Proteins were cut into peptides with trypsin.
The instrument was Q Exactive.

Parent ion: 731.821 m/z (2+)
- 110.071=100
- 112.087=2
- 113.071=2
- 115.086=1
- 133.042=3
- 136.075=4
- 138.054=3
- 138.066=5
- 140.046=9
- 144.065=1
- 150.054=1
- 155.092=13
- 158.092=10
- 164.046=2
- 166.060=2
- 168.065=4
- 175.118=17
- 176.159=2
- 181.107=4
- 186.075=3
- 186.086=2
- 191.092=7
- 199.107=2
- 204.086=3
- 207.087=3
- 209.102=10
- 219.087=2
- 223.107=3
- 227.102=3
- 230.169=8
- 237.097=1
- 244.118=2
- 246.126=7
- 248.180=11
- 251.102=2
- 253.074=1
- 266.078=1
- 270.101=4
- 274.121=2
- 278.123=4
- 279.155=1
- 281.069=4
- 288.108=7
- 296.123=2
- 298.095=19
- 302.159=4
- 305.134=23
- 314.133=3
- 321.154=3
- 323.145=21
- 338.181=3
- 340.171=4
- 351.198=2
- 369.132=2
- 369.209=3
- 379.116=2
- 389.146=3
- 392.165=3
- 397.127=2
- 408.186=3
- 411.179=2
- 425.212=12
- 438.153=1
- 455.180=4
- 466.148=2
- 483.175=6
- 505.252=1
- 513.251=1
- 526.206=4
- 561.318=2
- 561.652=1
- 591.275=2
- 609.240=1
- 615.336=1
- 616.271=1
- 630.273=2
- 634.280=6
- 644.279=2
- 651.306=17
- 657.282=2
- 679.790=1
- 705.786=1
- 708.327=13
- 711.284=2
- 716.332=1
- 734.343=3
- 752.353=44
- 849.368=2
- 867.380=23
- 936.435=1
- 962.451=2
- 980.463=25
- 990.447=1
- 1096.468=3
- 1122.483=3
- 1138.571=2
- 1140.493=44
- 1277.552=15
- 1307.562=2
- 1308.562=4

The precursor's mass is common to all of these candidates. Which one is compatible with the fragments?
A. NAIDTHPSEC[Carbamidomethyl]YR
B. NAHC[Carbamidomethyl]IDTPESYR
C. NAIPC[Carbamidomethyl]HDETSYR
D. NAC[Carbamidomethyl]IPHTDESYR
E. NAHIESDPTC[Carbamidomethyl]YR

Option B.

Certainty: 0.99
Fragment matches: Imm-H at 110.071, Imm-R-NH3 at 112.087, Imm-C(cam) at 133.042, Imm-Y at 136.075, a2 at 158.092, y1 at 175.118, int(AH-CO) at 181.107, b2 at 186.086, int(TP) at 199.107, int(AH) at 209.102, int(SY-CO) at 223.107, int(PE) at 227.102, int(C[Carbamidomethyl]I-CO) at 246.126, int(SY) at 251.102, int(HC[Carbamidomethyl]-CO) at 270.101, int(C[Carbamidomethyl]I) at 274.121, int(DTP-H2O) at 296.123, int(HC[Carbamidomethyl]) at 298.095, b3-H2O at 305.134, int(DTP) at 314.133, y2-NH3 at 321.154, b3 at 323.145, y2 at 338.181, int(AHC[Carbamidomethyl]) at 369.132, int(C[Carbamidomethyl]ID) at 389.146, y3-NH3 at 408.186, int(HC[Carbamidomethyl]I) at 411.179, y3 at 425.212, a4 at 455.180, b4-NH3 at 466.148, b4 at 483.175, int(HC[Carbamidomethyl]ID) at 526.206, y10-H2O 2+ at 630.273, y5-NH3 at 634.280, y5 at 651.306, b6 at 711.284, y6-H2O at 734.343, y6 at 752.353, y7-H2O at 849.368, y7 at 867.380, y8-H2O at 962.451, y8 at 980.463, y9-H2O at 1122.483, y9 at 1140.493, y10 at 1277.552